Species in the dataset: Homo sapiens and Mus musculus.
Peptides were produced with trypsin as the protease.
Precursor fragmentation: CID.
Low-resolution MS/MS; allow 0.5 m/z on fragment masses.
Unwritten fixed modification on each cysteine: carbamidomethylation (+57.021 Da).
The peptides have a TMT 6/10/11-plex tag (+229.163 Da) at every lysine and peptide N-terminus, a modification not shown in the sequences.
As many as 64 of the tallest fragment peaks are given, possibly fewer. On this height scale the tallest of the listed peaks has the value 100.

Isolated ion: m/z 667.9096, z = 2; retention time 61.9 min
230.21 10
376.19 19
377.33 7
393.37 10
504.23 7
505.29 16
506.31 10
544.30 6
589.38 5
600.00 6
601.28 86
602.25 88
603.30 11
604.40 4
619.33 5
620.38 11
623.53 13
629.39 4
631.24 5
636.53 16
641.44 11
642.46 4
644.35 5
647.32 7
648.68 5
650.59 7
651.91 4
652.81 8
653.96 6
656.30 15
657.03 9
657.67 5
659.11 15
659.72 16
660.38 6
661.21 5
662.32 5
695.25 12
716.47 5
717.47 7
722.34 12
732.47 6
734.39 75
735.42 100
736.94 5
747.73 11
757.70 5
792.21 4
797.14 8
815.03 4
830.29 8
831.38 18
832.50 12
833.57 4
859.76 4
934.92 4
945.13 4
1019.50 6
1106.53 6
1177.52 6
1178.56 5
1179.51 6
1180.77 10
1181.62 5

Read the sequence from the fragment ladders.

The precursor at m/z 667.9096, charge 2+, has a neutral mass of 1333.805 Da.

The y series is read from the C-terminus and starts from water plus a proton (19.018):
y1 376.19: +357.17 = K(+229.16)
y2 504.23: +128.04 = Q
y3 601.28: +97.05 = P
Subtract the last y ion from the whole peptide (MH+): 733.53 = possibly F + K(+229.16), or K(+229.16) + M(+15.99), after taking off the terminal +229.16 (order not shown)

b series (read from the N-terminus; start 1.007, a proton):
b1 393.37: +392.36 = Y with the terminal +229.16
b2 506.31: +112.94 = L/I
b3 619.33: +113.02 = L/I
b4 734.39: +115.06 = D
b5 831.38: +96.99 = P
Step from the last b ion to MH+ less water: 485.42 = possibly K(+229.16) + Q (order not shown)

It matches YILDPQK, which is 1333.801 Da by calculation. Telling L from I takes more than these masses.

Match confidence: firm
Fragment ions: y1 = 376.19, y2 = 504.23, y3 = 601.28, b1 = 393.37, b2 = 506.31, b3 = 619.33, b4 = 734.39, b5 = 831.38, p-H2O^2+ = 659.11, y1 M+1 = 377.33, b5 M+1 = 832.50